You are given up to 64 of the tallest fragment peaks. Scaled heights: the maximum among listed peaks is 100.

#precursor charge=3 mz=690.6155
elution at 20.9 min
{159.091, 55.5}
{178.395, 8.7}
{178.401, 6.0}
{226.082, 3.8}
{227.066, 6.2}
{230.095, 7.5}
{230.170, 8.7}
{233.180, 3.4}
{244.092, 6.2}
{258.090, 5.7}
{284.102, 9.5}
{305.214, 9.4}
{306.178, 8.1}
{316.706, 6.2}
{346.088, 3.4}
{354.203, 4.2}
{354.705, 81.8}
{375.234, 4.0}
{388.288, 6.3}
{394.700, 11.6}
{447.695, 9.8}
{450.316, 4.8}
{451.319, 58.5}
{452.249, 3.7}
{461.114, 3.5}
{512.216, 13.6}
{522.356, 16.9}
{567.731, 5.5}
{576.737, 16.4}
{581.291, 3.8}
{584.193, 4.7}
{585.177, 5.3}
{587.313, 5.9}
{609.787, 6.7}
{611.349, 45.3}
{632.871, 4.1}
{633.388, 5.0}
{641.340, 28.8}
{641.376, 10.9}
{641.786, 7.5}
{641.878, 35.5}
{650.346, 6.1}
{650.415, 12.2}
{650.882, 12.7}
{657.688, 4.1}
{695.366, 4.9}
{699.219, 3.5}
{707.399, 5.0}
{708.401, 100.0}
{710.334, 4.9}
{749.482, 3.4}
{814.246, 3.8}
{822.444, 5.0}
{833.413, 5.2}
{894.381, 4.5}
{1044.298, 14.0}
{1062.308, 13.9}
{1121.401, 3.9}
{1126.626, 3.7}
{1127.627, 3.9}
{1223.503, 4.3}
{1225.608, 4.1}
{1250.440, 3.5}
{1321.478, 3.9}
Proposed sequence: QDENDDDDDWNPC(cam)K(tmtpro) (0.90)
Modifications: carbamidomethylation on C13 and a TMTpro tag on K14; Chemical formula: C77[13C]7H121N21[15N]2O36S; Theoretical neutral mass: 2068.8241 Da; Mass error: +0.3 ppm; Explained intensity: 57%; Bond coverage: 6 of 13; Source protein: Importin subunit beta-1 (KPNB1, Q14974); Species: Homo sapiens; Observed mass: 2068.825 Da; Order not fixed by the main ion series: Q1-D2, E3-D9
Fragment matches:
159.091: immonium W
226.082: b(2)-H2O
227.066: b(2)-NH3
230.095: PC(cam)-CO internal
244.092: b(2)
258.090: PC(cam) internal
305.214: cleaved tag
306.178: y(2)(2+)
346.088: DDD internal
354.705: y(3)(2+)
451.319: y(1)
461.114: DDDD internal
584.193: b(5)-H2O
585.177: b(5)-NH3
611.349: y(2)
699.219: b(6)-H2O
708.401: y(3)
814.246: b(7)-H2O
822.444: y(4)
1044.298: b(9)-H2O
1062.308: b(9)

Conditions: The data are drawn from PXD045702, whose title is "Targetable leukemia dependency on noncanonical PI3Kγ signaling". Sample organism: Homo sapiens. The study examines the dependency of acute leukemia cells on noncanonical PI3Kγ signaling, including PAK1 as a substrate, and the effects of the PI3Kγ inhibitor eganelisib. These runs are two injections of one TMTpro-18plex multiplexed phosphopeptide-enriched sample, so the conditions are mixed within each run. Conditions of this sample: extract: phosphopeptide enrichment (Fe-NTA). Proteolytic enzyme: trypsin. Mass spectrometer Orbitrap Fusion Lumos, fragmentation HCD.